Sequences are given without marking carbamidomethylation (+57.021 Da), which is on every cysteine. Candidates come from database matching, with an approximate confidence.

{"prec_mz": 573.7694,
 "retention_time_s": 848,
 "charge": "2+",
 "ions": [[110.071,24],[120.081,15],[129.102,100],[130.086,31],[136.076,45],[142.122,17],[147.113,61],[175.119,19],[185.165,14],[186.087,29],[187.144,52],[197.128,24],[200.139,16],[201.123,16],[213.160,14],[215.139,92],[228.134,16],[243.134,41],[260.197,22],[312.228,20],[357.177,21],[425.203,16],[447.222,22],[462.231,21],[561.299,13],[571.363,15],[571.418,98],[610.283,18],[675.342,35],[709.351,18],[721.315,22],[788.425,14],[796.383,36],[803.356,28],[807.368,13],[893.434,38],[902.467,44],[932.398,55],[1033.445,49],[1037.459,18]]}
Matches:
1. ITESQYYDK	99%
Elemental formula: C51H75N11O19 | Calculated monoisotopic mass: 1145.5241 Da | Bond coverage: 5 of 8
Peak identities:
147.11 → y1
425.20 → y3
803.36 → y6
932.40 → y7
1033.45 → y8
215.14 → b2
129.10 → y1-H2O
130.09 → y1-NH3
197.13 → b2-H2O
187.14 → a2
136.08 → imm Y

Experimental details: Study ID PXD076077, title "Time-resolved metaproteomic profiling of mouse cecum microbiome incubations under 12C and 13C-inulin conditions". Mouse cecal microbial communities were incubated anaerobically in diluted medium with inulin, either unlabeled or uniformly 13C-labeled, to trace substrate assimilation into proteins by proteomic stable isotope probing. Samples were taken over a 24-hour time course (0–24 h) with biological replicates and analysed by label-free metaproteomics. Enzyme: trypsin. Measured on Orbitrap Fusion (HCD).